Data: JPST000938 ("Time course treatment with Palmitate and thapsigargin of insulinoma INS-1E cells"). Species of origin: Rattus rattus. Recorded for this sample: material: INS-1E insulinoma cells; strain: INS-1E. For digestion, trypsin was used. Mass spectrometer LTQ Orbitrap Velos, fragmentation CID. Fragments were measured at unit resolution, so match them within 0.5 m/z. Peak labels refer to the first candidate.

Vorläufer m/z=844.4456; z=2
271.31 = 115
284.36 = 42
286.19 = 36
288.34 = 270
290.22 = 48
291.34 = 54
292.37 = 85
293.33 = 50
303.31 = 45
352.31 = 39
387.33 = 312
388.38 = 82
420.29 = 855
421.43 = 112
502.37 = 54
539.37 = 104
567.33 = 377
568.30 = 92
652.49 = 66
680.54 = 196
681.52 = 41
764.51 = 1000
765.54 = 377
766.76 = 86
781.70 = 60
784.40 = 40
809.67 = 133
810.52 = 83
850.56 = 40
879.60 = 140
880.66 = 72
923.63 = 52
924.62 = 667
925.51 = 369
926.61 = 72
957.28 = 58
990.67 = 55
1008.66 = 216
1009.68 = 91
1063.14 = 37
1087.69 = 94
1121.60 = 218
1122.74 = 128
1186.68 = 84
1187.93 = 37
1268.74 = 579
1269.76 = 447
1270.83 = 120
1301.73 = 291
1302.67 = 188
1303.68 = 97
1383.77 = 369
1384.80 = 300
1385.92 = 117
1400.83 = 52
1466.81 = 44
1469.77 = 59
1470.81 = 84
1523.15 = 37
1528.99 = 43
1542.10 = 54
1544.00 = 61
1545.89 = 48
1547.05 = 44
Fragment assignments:
y2-NH3: 271.31
y2: 288.34
y5-H2O²⁺: 292.37
y3: 387.33
y3 13C: 388.38
b1: 420.29
b1 13C: 421.43
y4: 502.37
a2: 539.37
b2: 567.33
b2 13C: 568.30
a3: 652.49
b3: 680.54
b3 13C: 681.52
y6: 764.51
y6 13C: 765.54
b4: 809.67
b4 13C: 810.52
y7: 879.60
y7 13C: 880.66
b5: 924.62
b5 13C: 925.51
y8-H2O: 990.67
y8: 1008.66
y8 13C: 1009.68
b6: 1087.69
y9: 1121.60
y9 13C: 1122.74
b7: 1186.68
y10: 1268.74
y10 13C: 1269.76
b8: 1301.73
b8 13C: 1302.67
b9: 1400.83
Possible peptides:
  [iTRAQ8plex]-DFIEDYVDVLR	very high
Molecular formula: C70[13C]7H118N17[15N]O24
Precursor error: -0.3 ppm
Cleavages seen: 9 of 10
From protein: Bromodomain adjacent to zinc finger domain protein 1A (Baz1a, F1M4U9)
Residues: 632-642
Observed mass: 1686.877 Da
Residues the ladder does not order: L10-R11